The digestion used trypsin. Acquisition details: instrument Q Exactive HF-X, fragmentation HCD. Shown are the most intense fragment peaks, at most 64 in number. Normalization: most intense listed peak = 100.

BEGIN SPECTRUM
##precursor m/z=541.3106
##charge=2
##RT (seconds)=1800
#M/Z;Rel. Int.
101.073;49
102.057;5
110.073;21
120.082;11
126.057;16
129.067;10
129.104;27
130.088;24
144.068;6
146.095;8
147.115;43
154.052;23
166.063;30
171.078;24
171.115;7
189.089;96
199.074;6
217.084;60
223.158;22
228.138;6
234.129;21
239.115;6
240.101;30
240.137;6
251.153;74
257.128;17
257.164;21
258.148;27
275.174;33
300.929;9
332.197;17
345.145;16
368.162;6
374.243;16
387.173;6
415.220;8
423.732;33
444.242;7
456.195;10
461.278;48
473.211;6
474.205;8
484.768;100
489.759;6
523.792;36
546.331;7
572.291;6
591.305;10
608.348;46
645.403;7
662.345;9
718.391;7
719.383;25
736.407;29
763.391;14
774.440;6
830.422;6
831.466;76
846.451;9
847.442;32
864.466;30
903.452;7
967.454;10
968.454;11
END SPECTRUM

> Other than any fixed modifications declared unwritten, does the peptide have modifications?
None to report.

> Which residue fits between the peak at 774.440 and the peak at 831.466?
They sit 57.026 apart, and that matches glycine (G) (residue mass 57.021).

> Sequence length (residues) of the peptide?
It has 11 residues.

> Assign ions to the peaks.
147.115 [y1], 275.174 [y3], 332.197 [y4], 546.331 [y6], 645.403 [y7], 774.440 [y8], 831.466 [y9], 484.768 [y10^2+], 251.153 [b2], 864.466 [b9], 129.104 [y1-H2O], 130.088 [y1-NH3], 257.164 [y3-H2O], 258.148 [y3-NH3], 846.451 [b9-H2O], 423.732 [b9-H2O^2+], 223.158 [a2], 228.138 [internal IGG], 102.057 [imm. E], 110.073 [imm. H]

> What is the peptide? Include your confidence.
{"LHGEVTIGGAK": 0.99}
Likely interfering peptide: SEQQFSVQK/2 at m/z 540.77, with 217.084 [b2], 345.145 [b3], 374.243 [y3], 461.278 [y4], 608.348 [y5], 736.407 [y6]